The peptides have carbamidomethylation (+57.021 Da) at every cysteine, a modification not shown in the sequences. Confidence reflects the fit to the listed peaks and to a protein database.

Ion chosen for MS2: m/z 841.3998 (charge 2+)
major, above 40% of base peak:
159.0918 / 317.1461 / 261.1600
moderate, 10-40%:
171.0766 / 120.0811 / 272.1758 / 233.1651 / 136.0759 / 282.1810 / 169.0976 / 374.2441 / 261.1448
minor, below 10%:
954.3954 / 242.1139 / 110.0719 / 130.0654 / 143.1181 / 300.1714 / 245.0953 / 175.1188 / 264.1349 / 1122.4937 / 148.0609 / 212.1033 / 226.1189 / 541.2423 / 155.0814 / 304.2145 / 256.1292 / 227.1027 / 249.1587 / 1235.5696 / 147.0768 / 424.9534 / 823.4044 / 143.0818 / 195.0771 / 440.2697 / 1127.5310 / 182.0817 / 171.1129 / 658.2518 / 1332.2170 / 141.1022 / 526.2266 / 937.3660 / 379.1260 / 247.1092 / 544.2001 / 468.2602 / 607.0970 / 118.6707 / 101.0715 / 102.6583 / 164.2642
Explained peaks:
101.0715	imm(Q)
148.0609	y1
159.0918	imm(W)
195.0771	b2-17
212.1033	b2
261.1448	y2
282.1810	int. PAL
468.2602	int. PALW
541.2423	int. PM[Oxidation]PQA
658.2518	b6
937.3660	b9-17
954.3954	b9
1122.4937	b11
1235.5696	b12
Potential peptides: {"NPSDPM[Oxidation]PQAPALWIE": "likely", "NPSDP[Oxidation]MPQAPALWIE": "unlikely"}
The doubt is over which residue is modified.
Neutral mass: 1680.785 Da

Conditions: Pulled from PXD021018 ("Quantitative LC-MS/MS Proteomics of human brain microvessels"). Source species: Homo sapiens. Label-free quantitative proteomics of microvessels isolated from human brain samples to measure drug-metabolizing enzymes, transporters and other proteins for use in physiologically based pharmacokinetic models. The samples are individual donor brains. Sample details: material: brain microvessels; extract: tryptic peptides (FASP). The digestion used trypsin. Instrument: Q Exactive HF; fragmentation: HCD.